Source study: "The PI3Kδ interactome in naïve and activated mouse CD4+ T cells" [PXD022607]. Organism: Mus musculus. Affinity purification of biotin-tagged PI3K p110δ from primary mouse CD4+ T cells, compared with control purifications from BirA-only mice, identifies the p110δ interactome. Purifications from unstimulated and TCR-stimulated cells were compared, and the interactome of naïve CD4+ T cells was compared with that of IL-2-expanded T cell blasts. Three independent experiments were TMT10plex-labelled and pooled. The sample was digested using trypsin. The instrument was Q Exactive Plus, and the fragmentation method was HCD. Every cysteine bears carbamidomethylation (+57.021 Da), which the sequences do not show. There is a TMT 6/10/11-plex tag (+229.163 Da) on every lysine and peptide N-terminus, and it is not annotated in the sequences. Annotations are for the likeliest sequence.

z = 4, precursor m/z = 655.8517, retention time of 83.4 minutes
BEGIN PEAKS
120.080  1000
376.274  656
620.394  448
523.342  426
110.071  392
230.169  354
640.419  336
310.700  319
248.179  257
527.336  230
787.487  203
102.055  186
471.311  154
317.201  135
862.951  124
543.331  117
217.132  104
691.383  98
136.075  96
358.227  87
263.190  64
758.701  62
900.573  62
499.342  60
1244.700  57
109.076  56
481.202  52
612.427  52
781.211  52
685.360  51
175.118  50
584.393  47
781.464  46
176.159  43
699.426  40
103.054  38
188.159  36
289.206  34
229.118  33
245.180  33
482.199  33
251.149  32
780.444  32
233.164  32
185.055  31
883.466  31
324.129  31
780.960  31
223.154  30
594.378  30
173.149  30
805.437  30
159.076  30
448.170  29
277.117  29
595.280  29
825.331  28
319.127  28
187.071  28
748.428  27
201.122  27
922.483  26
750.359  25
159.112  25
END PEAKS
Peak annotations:
376.274: y1 +K
523.342: y2 +F
620.394: y3 +P
310.700: y3 2+
317.201: b1 +S
527.336: b3 +PI
640.419: b4 +I
787.487: b5 +F
900.573: b6 +I
1244.700: b10
691.383: b11 2+ +H
805.437: b13 2+ +ID
862.951: b14 2+ +D
289.206: a1
499.342: a3
612.427: a4
159.076: GT internal
187.071: GE internal
201.122: ID-CO internal
223.154: HI-CO internal
229.118: ID internal
251.149: HI internal
277.117: FE internal
324.129: GEH internal
481.202: HIDD internal
102.055: immonium E
110.071: immonium H
120.080: immonium F
230.169: intact tag
Top candidate: SPIIFIGTGEHIDDFEPFK - 99%
Explained intensity: 74%
Cleavages seen: 12 of 18
Measured neutral mass: 2619.378 Da
Order taken from the database: P2-I3, G7-E10, I12-D13, F15-E16